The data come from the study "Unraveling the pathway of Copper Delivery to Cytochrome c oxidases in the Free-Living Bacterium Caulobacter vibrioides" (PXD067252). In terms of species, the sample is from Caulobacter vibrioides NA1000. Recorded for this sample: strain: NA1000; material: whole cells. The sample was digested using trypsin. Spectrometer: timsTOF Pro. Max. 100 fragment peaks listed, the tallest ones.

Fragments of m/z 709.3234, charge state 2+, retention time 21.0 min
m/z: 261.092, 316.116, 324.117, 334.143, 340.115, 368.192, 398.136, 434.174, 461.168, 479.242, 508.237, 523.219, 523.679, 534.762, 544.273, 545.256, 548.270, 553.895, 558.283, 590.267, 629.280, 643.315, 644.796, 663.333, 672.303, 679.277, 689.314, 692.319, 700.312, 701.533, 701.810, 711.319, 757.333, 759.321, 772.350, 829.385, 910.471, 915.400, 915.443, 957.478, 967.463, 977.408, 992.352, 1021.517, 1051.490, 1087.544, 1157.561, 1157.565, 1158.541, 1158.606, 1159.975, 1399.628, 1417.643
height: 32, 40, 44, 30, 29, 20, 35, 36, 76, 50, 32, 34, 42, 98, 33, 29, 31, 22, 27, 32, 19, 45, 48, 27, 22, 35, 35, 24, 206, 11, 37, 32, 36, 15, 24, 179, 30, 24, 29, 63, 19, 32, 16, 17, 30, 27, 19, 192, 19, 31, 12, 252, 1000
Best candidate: EMAEKGETFYGR - 99%
PTMs: none; Calculated mass: 1416.6344 Da; Share of listed intensity explained: 55%; Backbone bonds with an ion: 6 of 11; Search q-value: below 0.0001; From protein: Multifunctional fatty acid oxidation complex subunit alpha FadJ (CCNA_00074, A0A0H3C4F3); Location: 713-724; Organism: Caulobacter vibrioides; Precursor neutral mass: 1416.632 Da
Assigned peaks:
b2	261.092
b4	461.168
y8 2+	479.242
y9-H2O 2+	534.762
y5	643.315
y11 2+	644.796
parent-H2O 2+	700.312
b7-H2O	757.333
y6	772.350
y7	829.385
y8	957.478
y10	1157.561
parent	1417.643